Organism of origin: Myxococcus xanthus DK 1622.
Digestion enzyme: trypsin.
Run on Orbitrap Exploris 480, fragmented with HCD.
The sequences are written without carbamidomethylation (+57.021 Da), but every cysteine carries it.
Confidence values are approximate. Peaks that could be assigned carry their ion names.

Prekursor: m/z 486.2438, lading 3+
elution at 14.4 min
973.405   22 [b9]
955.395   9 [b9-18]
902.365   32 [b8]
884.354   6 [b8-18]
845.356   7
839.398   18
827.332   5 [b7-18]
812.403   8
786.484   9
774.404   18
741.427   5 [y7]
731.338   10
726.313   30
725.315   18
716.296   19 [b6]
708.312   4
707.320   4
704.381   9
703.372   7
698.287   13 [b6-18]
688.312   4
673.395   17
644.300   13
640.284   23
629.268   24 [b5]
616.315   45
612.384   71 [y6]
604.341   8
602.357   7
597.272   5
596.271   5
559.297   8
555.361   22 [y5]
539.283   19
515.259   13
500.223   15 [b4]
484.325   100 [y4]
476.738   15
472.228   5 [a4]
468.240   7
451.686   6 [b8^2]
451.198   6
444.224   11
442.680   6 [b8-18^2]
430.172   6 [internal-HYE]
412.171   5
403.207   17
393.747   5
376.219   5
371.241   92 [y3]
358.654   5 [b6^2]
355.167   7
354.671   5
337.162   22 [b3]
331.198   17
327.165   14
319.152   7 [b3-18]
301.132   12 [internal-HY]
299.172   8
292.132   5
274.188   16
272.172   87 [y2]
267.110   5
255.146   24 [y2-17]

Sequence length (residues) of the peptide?
Its length is 13 residues.

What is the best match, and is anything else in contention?
AQHYESEGAIVPR
How sure: very strong

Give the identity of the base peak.
The ion y4 accounts for m/z 484.325: the last 4 residues (IVPR), charge 1+.

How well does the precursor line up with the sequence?
Calculated m/z 486.2442 implies an error of -0.7 ppm.

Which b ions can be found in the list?
b3, b4, b5, b6, b8 and b9.

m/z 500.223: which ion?
The signal at m/z 500.223 corresponds to b4, namely the first 4 residues (AQHY), charge 1+.